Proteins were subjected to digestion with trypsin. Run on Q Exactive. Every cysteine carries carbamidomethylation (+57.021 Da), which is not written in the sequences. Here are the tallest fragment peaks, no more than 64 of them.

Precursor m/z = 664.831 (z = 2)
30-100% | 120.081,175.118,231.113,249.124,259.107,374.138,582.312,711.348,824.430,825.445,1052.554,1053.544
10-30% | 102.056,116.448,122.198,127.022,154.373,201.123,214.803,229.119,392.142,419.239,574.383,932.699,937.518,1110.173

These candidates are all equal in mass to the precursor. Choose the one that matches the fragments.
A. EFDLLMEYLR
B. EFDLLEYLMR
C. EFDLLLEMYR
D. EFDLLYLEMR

B
Matched b and y ions per candidate: 6 for A, 8 for B, 6 for C and 6 for D.

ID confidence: confident, 99%
Peak labels: 102.056 = a1; 120.081 = immonium F; 175.118 = y1; 201.123 = int. DL-CO; 229.119 = int. DL; 249.124 = a2; 259.107 = b2-H2O; 374.138 = b3-H2O; 392.142 = b3; 419.239 = y3; 582.312 = y4; 711.348 = y5; 824.430 = y6; 937.518 = y7; 1052.554 = y8